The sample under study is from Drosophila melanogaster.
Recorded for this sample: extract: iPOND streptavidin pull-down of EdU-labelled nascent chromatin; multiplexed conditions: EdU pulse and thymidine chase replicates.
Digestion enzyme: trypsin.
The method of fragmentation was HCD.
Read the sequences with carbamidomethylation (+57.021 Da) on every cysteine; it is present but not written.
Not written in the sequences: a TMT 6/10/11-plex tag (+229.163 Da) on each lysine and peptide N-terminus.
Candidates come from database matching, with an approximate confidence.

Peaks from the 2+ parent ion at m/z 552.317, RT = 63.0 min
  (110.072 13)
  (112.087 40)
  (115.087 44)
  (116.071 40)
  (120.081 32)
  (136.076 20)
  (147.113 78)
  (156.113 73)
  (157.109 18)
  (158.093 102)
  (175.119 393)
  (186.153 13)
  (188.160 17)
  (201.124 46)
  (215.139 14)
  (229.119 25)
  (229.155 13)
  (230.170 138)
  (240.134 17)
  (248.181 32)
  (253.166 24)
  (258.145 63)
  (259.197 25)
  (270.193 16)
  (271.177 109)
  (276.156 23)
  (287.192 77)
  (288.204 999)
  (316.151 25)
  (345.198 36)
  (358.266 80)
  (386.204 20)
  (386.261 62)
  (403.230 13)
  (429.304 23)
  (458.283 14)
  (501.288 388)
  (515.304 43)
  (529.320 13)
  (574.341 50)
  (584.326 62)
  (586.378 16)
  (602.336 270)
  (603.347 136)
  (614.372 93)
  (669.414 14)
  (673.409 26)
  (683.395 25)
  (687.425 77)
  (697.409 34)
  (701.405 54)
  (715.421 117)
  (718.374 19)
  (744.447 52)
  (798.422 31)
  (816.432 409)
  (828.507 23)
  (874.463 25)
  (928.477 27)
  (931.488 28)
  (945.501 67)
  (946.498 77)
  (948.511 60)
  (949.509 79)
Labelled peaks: 175.119 is y1 +R; 288.204 is y2 +L; 403.230 is y3 +D; 603.347 is y5 +LS; 718.374 is y6 +D; 287.192 is b1 +G; 386.261 is b2 +V; 501.288 is b3 +D; 614.372 is b4 +L; 701.405 is b5 +S; 816.432 is b6 +D; 157.109 is y1-H2O; 158.093 is y1-NH3; 270.193 is y2-H2O; 271.177 is y2-NH3; 386.204 is y3-NH3; 683.395 is b5-H2O; 798.422 is b6-H2O; 259.197 is a1; 358.266 is a2; 586.378 is a4; 673.409 is a5; 201.124 is int(LS); 229.119 is int(DL); 316.151 is int(DLS); 112.087 is imm(R-NH3); 230.170 is intact tag
Sequence: GVDLSDLR 0.99
Elemental formula: C44[13C]4H83N12[15N]O16
Explained intensity: 66%
Backbone bonds with an ion: 7 of 7
Source protein: Fatty acid desaturase (Desat1, Q9U972)
Position in protein: 199-206